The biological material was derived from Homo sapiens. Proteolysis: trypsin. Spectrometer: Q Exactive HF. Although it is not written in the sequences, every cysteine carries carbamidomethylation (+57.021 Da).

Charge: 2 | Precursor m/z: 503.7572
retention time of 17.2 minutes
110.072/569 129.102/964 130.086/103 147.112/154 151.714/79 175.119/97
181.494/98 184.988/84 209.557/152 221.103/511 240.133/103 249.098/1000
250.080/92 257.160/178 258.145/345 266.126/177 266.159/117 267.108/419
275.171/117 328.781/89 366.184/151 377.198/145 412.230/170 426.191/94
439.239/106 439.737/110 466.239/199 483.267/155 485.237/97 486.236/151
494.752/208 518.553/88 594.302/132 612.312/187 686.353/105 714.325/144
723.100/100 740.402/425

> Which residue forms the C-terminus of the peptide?
Lysine [K].

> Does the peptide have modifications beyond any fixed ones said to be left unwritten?
No, there is none to report.

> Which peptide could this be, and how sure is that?
EHKEAHQK, secure, 99%

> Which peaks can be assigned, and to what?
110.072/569 [immonium H] 129.102/964 [y1-18] 130.086/103 [y1-17] 147.112/154 [y1] 151.714/79 [?] 175.119/97 [?]
181.494/98 [?] 184.988/84 [?] 209.557/152 [?] 221.103/511 [?] 240.133/103 [?] 249.098/1000 [b2-18]
250.080/92 [?] 257.160/178 [y2-18] 258.145/345 [y2-17] 266.126/177 [int(HQ)] 266.159/117 [int(HK)] 267.108/419 [b2]
275.171/117 [y2] 328.781/89 [?] 366.184/151 [?] 377.198/145 [?] 412.230/170 [y3] 426.191/94 [?]
439.239/106 [y7^2+] 439.737/110 [y7^2+ isotope] 466.239/199 [y4-17] 483.267/155 [y4] 485.237/97 [?] 486.236/151 [?]
494.752/208 [p-18^2+] 518.553/88 [?] 594.302/132 [y5-18] 612.312/187 [y5] 686.353/105 [?] 714.325/144 [b6-18]
723.100/100 [?] 740.402/425 [y6]

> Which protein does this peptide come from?
Translation initiation factor IF-2, mitochondrial (MTIF2, P46199), residues 469 to 476.

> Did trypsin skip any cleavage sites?
1 (after K3).

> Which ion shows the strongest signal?
The peak at m/z 249.098 is assigned to b2-18, which represents the first 2 residues (EH), charge 1+ after loss of water.

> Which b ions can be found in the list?
b2.